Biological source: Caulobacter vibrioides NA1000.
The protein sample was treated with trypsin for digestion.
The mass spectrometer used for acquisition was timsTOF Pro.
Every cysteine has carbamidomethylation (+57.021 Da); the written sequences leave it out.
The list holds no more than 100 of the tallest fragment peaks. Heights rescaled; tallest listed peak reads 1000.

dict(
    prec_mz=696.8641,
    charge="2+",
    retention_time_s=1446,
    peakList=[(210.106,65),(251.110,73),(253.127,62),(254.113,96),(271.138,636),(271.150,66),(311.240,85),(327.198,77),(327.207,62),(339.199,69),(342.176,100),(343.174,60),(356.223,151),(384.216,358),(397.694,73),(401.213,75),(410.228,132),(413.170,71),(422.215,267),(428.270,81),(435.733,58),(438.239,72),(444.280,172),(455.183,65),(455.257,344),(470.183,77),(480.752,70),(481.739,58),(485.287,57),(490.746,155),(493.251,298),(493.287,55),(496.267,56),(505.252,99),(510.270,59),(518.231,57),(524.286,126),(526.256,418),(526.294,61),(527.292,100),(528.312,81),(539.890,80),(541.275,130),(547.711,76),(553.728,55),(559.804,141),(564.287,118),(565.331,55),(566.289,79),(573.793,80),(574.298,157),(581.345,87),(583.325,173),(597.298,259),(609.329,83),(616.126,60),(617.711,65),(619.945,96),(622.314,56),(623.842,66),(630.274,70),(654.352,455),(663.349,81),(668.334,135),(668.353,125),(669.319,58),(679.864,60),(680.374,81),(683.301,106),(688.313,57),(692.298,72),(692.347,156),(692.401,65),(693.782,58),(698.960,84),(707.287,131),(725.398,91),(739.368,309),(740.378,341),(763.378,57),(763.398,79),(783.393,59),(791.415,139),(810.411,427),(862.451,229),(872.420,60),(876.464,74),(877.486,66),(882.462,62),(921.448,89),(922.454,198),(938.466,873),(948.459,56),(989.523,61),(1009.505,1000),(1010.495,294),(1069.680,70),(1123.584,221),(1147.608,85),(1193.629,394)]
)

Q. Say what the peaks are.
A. 526.256 y5, 597.298 y6 +A, 668.334 y7 +A, 739.368 y8 +A, 810.411 y9 +A, 938.466 y10 +Q, 1009.505 y11 +A, 505.252 y11²⁺, 1193.629 y13 +AI, 271.138 b3 +AQA, 455.257 b5 +IA, 583.325 b6 +Q, 654.352 b7 +A, 725.398 b8 +A, 921.448 y10-NH3, 253.127 b3-H2O, 254.113 b3-NH3, 438.239 b5-NH3, 566.289 b6-NH3, 342.176 internal AQAA

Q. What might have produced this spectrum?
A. AQAIAQAAAAHAAVE 99%